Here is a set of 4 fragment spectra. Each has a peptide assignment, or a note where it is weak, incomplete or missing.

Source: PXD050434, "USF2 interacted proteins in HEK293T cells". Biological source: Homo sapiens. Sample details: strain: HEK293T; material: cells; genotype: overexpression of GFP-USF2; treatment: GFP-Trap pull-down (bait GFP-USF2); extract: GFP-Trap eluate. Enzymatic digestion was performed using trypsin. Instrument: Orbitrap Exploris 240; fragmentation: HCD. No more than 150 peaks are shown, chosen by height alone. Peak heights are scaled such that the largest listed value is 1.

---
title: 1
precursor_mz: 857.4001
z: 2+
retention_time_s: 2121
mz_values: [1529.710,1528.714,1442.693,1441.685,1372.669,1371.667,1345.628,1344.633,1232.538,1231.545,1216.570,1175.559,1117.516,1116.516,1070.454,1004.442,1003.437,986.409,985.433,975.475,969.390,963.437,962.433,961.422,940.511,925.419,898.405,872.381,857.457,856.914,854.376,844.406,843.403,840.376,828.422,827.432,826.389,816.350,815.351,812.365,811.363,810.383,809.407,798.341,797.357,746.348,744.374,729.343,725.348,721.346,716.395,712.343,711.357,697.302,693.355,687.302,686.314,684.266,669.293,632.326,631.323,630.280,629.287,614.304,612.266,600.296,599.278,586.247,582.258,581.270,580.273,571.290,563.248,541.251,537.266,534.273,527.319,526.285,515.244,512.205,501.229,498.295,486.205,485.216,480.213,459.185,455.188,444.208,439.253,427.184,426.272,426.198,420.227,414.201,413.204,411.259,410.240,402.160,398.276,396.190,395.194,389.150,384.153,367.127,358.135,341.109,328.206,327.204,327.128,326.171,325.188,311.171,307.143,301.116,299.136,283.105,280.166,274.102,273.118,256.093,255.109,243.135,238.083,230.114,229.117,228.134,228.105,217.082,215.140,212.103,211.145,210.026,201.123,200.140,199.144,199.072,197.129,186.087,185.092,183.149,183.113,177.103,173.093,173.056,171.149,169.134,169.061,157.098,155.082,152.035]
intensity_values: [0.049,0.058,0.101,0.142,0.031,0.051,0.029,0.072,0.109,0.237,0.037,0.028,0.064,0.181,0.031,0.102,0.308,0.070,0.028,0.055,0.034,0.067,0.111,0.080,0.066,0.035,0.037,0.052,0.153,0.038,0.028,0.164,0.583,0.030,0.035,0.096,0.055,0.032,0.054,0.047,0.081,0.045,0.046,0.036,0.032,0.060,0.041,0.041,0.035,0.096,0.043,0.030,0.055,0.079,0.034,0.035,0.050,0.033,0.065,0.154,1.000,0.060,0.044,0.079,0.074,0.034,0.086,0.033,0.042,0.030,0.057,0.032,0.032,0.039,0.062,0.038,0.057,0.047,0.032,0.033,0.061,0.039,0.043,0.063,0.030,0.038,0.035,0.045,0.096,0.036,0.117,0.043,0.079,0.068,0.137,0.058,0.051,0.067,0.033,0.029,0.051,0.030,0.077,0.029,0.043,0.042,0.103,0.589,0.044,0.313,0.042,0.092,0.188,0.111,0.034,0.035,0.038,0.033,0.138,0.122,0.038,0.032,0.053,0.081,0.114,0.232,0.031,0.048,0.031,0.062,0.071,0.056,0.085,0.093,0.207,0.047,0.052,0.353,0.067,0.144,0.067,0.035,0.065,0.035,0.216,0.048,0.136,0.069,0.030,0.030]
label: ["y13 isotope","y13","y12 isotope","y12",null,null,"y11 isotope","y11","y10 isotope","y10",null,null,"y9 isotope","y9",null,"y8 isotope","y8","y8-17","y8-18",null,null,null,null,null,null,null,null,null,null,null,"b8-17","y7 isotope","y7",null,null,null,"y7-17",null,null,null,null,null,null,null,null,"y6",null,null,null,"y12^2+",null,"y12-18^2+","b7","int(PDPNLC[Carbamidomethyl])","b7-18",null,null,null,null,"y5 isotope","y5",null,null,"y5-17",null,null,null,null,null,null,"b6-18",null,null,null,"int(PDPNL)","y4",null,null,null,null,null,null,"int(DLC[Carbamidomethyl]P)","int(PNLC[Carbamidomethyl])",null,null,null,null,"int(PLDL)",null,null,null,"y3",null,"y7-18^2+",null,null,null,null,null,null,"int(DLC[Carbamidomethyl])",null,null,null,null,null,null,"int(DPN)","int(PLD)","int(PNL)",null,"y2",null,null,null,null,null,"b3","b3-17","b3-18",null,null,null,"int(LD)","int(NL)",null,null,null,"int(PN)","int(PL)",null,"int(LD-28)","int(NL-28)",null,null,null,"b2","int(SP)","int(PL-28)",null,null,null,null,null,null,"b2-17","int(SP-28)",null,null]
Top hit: GQSPLDLC[Carbamidomethyl]PDPNLC[Carbamidomethyl]K
Confidence: 99%
Intensity explained: 55%
Cleavages seen: 12 of 14

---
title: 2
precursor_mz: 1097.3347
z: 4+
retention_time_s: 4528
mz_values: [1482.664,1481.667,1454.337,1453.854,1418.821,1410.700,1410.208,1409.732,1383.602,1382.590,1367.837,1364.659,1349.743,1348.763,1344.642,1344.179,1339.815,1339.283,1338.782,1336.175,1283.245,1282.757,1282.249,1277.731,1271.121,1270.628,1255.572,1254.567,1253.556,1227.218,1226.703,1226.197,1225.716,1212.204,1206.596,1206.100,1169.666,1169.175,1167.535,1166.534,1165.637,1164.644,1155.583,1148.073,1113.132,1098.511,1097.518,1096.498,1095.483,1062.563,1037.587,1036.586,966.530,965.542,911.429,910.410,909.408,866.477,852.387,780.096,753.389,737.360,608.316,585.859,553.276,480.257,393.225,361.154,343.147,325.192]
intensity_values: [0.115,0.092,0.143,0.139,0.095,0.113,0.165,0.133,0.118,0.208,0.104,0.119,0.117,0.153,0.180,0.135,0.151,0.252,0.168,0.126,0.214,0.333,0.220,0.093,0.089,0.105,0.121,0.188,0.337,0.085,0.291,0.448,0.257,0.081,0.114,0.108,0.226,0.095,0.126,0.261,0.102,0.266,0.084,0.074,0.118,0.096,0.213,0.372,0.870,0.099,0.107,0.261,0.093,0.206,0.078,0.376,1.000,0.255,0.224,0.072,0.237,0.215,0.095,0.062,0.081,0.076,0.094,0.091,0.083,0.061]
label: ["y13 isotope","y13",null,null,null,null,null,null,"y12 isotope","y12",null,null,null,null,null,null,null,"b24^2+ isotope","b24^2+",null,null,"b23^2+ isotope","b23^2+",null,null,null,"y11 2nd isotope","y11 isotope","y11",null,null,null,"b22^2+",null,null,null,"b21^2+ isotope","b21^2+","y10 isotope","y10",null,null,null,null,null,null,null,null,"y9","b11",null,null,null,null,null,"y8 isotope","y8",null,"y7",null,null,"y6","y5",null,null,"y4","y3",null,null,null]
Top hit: VQAYSTAGGKVWLSVLFIFRILLLGTAVESAWGDEQSAFR
Confidence: 90%
Intensity explained: 49%
Cleavages seen: 16 of 39

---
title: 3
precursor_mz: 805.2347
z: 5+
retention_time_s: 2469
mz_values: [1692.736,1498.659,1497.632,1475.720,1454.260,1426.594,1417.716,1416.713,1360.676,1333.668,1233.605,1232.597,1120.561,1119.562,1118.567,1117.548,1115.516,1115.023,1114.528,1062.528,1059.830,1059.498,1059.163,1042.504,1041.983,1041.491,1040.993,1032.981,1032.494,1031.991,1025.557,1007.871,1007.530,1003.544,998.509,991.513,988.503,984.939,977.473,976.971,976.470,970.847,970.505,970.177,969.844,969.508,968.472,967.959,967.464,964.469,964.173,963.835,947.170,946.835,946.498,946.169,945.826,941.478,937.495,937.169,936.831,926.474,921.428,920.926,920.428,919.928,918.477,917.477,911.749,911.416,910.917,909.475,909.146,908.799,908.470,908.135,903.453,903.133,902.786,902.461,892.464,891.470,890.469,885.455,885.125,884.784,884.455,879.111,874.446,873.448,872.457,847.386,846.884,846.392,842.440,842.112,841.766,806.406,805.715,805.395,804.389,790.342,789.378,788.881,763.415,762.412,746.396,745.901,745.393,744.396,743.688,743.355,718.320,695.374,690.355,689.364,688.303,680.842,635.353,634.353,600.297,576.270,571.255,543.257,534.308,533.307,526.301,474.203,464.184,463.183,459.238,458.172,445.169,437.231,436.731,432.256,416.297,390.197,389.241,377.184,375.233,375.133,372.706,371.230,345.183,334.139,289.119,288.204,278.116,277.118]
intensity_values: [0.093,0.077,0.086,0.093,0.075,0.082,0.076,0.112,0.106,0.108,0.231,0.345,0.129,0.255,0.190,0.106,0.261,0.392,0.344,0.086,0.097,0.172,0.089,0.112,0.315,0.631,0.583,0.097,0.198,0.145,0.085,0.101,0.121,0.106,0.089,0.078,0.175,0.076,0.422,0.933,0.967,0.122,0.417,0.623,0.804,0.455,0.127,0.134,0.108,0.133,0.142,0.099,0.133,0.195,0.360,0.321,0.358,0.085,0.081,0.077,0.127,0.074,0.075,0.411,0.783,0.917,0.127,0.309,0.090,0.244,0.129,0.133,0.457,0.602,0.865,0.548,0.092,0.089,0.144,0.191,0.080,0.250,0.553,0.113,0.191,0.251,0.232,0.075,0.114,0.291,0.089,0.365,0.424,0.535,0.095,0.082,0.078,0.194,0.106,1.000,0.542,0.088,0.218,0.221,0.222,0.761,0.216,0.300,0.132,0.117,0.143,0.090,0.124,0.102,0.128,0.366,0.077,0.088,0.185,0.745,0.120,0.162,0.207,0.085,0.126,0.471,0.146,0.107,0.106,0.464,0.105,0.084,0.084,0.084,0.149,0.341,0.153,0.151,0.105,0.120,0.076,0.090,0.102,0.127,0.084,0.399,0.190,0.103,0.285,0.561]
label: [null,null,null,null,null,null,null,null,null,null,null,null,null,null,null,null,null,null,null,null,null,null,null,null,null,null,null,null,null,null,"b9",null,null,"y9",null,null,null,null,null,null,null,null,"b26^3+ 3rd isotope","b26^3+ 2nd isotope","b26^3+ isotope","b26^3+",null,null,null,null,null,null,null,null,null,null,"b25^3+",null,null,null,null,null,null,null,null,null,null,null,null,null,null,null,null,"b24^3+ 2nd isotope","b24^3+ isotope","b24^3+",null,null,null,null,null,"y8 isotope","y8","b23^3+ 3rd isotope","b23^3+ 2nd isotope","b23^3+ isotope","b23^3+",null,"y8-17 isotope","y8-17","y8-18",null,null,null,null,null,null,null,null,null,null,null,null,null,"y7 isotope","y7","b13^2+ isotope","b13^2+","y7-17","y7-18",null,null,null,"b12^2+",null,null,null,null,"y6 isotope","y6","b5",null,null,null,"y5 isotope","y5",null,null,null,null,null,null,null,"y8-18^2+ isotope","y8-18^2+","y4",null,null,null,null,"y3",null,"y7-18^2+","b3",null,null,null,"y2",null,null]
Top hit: LKENDQILAINHTPLDQNISHQQAIALLQQTTGSLR
Confidence: 99%
Intensity explained: 32%
Cleavages seen: 17 of 35

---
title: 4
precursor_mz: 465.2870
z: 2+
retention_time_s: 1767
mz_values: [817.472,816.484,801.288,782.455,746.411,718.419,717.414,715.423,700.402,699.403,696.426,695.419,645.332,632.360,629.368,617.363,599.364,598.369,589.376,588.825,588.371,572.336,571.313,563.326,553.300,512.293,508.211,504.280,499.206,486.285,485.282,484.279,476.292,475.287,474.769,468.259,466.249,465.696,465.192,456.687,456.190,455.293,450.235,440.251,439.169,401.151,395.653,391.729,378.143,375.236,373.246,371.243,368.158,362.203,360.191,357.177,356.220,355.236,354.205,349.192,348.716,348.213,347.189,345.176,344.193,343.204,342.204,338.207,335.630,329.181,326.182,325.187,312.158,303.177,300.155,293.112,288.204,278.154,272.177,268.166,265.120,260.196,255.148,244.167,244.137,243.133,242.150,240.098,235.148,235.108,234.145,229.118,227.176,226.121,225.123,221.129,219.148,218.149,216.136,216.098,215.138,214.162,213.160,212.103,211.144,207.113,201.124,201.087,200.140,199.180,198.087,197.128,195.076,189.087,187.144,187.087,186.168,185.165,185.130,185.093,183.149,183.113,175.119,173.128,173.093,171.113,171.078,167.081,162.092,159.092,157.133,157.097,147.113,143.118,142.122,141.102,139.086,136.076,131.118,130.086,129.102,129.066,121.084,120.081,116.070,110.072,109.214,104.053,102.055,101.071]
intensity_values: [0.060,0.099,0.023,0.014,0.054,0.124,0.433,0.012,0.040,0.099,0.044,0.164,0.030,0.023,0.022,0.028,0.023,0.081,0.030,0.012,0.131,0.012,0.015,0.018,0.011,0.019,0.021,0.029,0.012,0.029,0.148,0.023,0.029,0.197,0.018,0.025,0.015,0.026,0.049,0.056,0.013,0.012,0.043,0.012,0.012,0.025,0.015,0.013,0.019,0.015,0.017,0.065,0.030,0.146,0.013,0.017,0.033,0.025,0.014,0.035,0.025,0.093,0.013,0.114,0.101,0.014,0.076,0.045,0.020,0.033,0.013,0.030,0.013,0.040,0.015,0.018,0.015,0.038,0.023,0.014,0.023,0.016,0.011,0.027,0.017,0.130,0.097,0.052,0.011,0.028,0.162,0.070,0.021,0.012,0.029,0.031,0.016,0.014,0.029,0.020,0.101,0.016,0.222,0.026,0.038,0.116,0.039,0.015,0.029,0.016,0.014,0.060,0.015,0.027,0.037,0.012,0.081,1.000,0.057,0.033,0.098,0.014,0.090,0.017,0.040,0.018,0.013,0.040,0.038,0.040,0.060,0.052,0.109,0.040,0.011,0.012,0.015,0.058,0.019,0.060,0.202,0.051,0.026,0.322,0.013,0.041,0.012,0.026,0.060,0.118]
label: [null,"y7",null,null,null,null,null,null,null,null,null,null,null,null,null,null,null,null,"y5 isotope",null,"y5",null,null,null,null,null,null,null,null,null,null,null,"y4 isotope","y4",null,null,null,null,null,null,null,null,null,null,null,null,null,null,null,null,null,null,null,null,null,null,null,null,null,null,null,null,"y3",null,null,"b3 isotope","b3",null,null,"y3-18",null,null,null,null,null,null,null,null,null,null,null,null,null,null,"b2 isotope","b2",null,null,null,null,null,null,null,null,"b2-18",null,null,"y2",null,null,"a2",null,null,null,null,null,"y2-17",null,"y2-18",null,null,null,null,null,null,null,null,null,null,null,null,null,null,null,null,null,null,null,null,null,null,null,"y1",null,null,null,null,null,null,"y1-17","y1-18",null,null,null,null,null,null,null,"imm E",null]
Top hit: IEVLKEAK
Confidence: 75%